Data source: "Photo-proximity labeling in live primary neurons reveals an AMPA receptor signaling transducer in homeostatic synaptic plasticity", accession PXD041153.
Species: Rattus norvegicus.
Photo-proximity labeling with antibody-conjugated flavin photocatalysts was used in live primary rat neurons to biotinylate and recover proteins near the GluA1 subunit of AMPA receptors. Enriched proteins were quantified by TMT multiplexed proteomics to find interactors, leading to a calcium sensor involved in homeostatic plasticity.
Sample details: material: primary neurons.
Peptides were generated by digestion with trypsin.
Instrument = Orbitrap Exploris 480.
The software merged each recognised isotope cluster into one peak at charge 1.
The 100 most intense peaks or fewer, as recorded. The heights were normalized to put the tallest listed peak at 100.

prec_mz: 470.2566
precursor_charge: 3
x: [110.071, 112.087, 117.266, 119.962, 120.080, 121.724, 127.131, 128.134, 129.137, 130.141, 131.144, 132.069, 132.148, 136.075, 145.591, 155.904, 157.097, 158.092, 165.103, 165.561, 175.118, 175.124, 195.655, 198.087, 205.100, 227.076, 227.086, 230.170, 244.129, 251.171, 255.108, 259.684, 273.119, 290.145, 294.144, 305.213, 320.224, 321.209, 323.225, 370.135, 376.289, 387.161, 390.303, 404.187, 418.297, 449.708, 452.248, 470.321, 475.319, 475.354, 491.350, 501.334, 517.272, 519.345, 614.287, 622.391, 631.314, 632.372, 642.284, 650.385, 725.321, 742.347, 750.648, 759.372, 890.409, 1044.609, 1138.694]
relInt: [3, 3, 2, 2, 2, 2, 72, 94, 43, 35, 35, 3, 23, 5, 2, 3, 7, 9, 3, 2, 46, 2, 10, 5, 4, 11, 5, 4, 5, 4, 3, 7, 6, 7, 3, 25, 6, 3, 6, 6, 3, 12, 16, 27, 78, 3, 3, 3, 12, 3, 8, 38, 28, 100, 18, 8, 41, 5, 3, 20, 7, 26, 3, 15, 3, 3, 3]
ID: (tmtpro)-ITMQNLNDR, 0.50 or (tmtpro)-LTMQNLNDR, 0.50
Peak annotations (first sequence):
immonium R-NH3 112.087
tag reporter 127.131
tag reporter 128.134
tag reporter 129.137
tag reporter 130.141
tag reporter 131.144
tag reporter 132.148
y1-NH3+ 158.092
y1+ 175.118
y2-NH3+ 273.119
y2+ 290.145
cleaved tag 305.213
y3-NH3+ 387.161
a1+ 390.303
y3+ 404.187
b1+ 418.297
a2+ 491.350
b2-H2O+ 501.334
y4+ 517.272
b2+ 519.345
y5-NH3+ 614.287
a3+ 622.391
y5+ 631.314
b3-H2O+ 632.372
b3+ 650.385
y6-NH3+ 742.347
y6+ 759.372
y7+ 890.409